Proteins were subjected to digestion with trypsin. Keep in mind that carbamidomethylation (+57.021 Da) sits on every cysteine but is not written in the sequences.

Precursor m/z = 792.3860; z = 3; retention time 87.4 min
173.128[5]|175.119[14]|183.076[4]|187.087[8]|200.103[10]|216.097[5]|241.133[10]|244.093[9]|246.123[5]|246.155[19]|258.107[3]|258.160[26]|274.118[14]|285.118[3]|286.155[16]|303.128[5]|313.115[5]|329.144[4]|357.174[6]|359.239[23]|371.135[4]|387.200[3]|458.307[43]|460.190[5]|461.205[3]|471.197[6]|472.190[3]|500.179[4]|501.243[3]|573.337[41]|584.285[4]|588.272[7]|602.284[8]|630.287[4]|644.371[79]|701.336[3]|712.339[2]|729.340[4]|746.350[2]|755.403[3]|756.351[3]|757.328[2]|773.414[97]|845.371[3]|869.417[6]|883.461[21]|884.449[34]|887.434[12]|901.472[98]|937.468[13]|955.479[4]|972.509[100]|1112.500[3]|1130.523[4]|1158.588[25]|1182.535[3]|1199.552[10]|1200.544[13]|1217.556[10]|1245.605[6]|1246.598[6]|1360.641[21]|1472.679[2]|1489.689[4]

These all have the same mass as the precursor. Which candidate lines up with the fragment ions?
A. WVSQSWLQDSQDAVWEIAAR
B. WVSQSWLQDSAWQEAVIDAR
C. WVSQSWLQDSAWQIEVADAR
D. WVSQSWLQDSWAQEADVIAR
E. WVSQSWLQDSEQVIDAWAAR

Option D. Matching b and y ions: 11 for A, 15 for B, 13 for C, 18 for D and 12 for E.

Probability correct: 0.99
Assignments: [(175.12, "y1"), (200.10, "int. AQ"), (216.10, "int. SQ"), (244.09, "int. QD"), (246.12, "int. SW-CO"), (246.16, "y2"), (258.11, "int. QE"), (258.16, "a2"), (274.12, "int. SW"), (285.12, "int. SQS-H2O"), (286.16, "b2"), (303.13, "int. SQS"), (329.14, "int. AQE"), (357.17, "int. LQD"), (359.24, "y3"), (387.20, "int. SWL"), (458.31, "y4"), (501.24, "b4"), (573.34, "y5"), (588.27, "b5"), (644.37, "y6"), (755.40, "y7-H2O"), (756.35, "b6-H2O"), (757.33, "b6-NH3"), (773.41, "y7"), (883.46, "y8-H2O"), (884.45, "y8-NH3"), (887.43, "b7"), (901.47, "y8"), (955.48, "y9-NH3"), (972.51, "y9"), (1112.50, "b9-H2O"), (1130.52, "b9"), (1158.59, "y10"), (1199.55, "b10-H2O"), (1200.54, "b10-NH3"), (1217.56, "b10"), (1245.61, "y11"), (1246.60, "y11 isotope"), (1360.64, "y12")]